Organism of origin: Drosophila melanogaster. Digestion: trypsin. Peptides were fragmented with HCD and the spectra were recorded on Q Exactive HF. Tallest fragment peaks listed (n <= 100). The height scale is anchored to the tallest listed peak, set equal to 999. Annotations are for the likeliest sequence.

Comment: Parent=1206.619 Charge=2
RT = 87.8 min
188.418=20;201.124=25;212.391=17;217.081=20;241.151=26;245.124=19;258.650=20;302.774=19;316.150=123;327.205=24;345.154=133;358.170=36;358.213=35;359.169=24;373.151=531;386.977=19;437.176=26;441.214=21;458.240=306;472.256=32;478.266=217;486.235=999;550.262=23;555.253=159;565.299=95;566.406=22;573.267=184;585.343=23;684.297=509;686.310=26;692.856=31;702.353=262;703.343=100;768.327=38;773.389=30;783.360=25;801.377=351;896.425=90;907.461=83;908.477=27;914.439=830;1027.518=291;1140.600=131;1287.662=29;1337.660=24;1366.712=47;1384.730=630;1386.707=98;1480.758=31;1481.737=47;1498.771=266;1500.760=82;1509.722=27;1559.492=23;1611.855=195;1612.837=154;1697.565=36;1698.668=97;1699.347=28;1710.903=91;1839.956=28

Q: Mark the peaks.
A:
- 478.266: y4
- 565.299: y5 +S
- 702.353: y6 +H
- 914.439: y8 +PD
- 1027.518: y9 +L
- 1140.600: y10 +L
- 1287.662: y11 +F
- 1384.730: y12 +P
- 692.856: y12++
- 1611.855: y14 +IN
- 1839.956: y16 +EV
- 373.151: b3 +(pyro)-QNF
- 486.235: b4 +L
- 573.267: b5 +S
- 801.377: b7 +EV
- 1498.771: b13
- 896.425: y8-H2O
- 1366.712: y12-H2O
- 1481.737: y13-NH3
- 555.253: b5-H2O
- 684.297: b6-H2O
- 783.360: b7-H2O
- 345.154: a3
- 458.240: a4
- 201.124: internal LS
- 217.081: internal SE
- 316.150: internal SEV
- 327.205: internal VIN
- 358.213: internal PFL
- 359.169: internal NPF
- 437.176: internal PDHS
- 472.256: internal INPF

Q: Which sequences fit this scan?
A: (pyro)-QNFLSEVINPFLLPDHSPSFK
P(correct): 99%
Other contenders: n/a

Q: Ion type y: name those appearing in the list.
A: y4, y5, y6, y8, y9, y10, y11, y12, y14 and y16.